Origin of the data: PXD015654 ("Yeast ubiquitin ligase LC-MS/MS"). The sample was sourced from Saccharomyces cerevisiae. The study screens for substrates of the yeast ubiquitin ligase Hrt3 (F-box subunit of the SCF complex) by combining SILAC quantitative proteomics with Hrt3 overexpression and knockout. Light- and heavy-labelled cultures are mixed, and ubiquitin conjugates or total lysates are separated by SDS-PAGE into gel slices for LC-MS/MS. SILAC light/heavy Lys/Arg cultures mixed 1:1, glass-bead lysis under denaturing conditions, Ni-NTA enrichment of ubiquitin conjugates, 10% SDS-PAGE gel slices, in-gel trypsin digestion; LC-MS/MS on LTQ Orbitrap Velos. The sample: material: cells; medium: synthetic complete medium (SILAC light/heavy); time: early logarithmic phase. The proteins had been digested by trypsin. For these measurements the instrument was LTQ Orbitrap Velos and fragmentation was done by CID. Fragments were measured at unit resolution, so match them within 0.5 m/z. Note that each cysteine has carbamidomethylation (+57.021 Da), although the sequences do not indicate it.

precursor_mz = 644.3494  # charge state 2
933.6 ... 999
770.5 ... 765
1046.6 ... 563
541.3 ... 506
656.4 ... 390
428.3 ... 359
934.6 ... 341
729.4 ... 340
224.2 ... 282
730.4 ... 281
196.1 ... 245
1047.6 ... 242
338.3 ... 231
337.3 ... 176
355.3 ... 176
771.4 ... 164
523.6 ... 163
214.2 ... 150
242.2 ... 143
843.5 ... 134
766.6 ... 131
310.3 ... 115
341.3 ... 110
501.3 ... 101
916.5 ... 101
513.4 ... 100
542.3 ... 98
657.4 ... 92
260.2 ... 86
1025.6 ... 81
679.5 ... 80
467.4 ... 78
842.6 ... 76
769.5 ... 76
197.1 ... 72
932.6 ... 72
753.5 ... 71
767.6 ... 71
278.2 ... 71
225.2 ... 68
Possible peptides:
#1 QLIYNDISSTK[+6.0201], probability 0.99
Elemental formula: C50[13C]6H92N14O20; Precursor error: +2.2 ppm; Explained intensity: 80%; Bonds covered: 7 of 10; Order not fixed by the main ion series: Q1-L2, S9-K11
Annotation:
933.6 ... 999 [y8+]
770.5 ... 765 [y7+]
1046.6 ... 563 [y9+]
541.3 ... 506 [y5+]
656.4 ... 390 [y6+]
428.3 ... 359 [y4+]
934.6 ... 341 [y8+ 13C]
729.4 ... 340 [b6-H2O+]
224.2 ... 282 [b2-H2O+]
730.4 ... 281 [n/a]
196.1 ... 245 [n/a]
1047.6 ... 242 [y9+ 13C]
338.3 ... 231 [b3-NH3+]
337.3 ... 176 [b3-H2O+]
355.3 ... 176 [b3+]
771.4 ... 164 [y7+ 13C]
523.6 ... 163 [n/a]
214.2 ... 150 [a2+]
242.2 ... 143 [b2+]
843.5 ... 134 [b7-NH3+]
766.6 ... 131 [n/a]
310.3 ... 115 [n/a]
341.3 ... 110 [y3+]
501.3 ... 101 [b4-NH3+]
916.5 ... 101 [y8-NH3+]
513.4 ... 100 [n/a]
542.3 ... 98 [y5+ 13C]
657.4 ... 92 [y6+ 13C]
260.2 ... 86 [n/a]
1025.6 ... 81 [n/a]
679.5 ... 80 [n/a]
467.4 ... 78 [y8++]
842.6 ... 76 [b7-H2O+]
769.5 ... 76 [n/a]
197.1 ... 72 [n/a]
932.6 ... 72 [n/a]
753.5 ... 71 [y7-NH3+]
767.6 ... 71 [n/a]
278.2 ... 71 [n/a]
225.2 ... 68 [n/a]